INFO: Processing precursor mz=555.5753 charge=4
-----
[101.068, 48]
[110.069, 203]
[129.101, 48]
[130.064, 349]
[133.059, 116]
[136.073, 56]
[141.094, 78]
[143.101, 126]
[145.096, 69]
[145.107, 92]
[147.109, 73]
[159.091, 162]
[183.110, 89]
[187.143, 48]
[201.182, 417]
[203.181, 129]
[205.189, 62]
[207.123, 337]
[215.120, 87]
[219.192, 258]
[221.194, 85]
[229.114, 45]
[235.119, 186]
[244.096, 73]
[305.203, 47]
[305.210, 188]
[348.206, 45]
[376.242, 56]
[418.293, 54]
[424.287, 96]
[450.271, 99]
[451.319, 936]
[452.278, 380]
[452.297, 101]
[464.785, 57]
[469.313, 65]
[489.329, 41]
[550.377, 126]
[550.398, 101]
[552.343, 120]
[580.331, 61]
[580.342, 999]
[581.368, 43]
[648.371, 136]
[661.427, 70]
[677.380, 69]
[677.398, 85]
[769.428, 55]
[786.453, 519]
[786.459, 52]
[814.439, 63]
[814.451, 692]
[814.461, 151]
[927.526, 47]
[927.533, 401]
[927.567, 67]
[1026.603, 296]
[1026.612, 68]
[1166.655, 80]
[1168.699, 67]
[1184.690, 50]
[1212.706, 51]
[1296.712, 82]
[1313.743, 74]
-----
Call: [+304.2054]-FQPHLVWTLDQVK[+304.2054]
Confidence: 0.99
Calculated mass: 2218.2724 Da | Error: -0.1 ppm | Share of listed intensity explained: 58% | Backbone bonds with an ion: 10 of 12 | Order taken from the database: L9-Q11
Peaks accounted for: 110.069 [H immonium], 159.091 [W immonium], 207.123 [int. PH-CO], 235.119 [int. PH], 244.096 [int. DQ], 305.210 [whole tag], 348.206 [int. PHL], 424.287 [a1], 451.319 [y1], 452.278 [b1], 550.377 [y2], 552.343 [a2], 580.342 [b2], 648.371 [b8-H2O^2+], 661.427 [y3-NH3], 677.398 [b3], 786.459 [a4], 814.451 [b4], 927.533 [b5], 1026.603 [b6], 1184.690 [a7], 1212.706 [b7], 1296.712 [b8-NH3], 1313.743 [b8]

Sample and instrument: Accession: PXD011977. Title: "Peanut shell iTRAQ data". Sample: Arachis hypogaea. Sample details: run type: fraction series; material: shell; extract: high-pH reversed-phase peptide fraction; itraq channels: mixed treatment conditions. The enzyme used for digestion was trypsin. MS instrument: TripleTOF 5600.